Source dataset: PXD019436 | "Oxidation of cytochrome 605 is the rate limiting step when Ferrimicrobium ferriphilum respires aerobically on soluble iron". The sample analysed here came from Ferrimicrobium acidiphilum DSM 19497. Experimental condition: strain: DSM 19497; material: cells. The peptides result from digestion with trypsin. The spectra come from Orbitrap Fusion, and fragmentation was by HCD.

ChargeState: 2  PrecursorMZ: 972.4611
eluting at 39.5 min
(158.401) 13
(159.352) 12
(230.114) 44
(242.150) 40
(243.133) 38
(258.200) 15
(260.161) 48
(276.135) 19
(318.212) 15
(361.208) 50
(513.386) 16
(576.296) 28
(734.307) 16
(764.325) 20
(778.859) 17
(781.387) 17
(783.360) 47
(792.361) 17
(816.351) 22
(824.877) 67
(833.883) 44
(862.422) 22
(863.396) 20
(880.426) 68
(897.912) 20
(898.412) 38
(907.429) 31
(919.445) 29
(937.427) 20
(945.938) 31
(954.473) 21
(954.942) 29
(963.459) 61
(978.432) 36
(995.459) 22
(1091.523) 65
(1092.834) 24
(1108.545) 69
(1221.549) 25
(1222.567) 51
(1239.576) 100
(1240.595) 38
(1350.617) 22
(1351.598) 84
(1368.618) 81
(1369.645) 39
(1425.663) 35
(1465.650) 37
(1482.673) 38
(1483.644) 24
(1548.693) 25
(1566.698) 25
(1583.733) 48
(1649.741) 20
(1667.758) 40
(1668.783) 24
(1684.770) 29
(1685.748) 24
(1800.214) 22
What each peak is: 260.161: y2 +QL | 361.208: y3 +T | 576.296: y6 +GGT | 1668.783: y16 | 276.135: b2 +QF | 880.426: b8 | 995.459: b9 +D | 1108.545: b10 +L | 1239.576: b11 +M | 1368.618: b12 +E | 1425.663: b13 +G | 1482.673: b14 +G | 1583.733: b15 +T | 792.361: b15++ | 1684.770: b16 +T | 242.150: y2-H2O | 243.133: y2-NH3 | 764.325: b7-NH3 | 862.422: b8-H2O | 863.396: b8-NH3 | 978.432: b9-NH3 | 1091.523: b10-NH3 | 1221.549: b11-H2O | 1222.567: b11-NH3 | 1350.617: b12-H2O | 1351.598: b12-NH3 | 1465.650: b14-NH3 | 1566.698: b15-NH3 | 783.360: b15-H2O++ | 1667.758: b16-NH3 | 833.883: b16-H2O++ | 897.912: b17-H2O++ | 898.412: b17-NH3++ | 963.459: p-H2O++ | 230.114: int TQ
Candidate peptides: {"QFGPDHVVDLMEGGTTQL": "high"}
Theoretical neutral mass: 1942.9095 Da | Mass error: -0.9 ppm | Share of listed intensity explained: 71% | Cleavages seen: 10 of 17 | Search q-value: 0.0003 | Protein match: Leucine-binding protein domain-containing protein (FEAC_21700, A0A0D8FSZ8) | Position in protein: 138-155 | Peptide ends: one end was not made by the enzyme | Order not shown by the fragments: Q1-F2, G3-V8, Q17-L18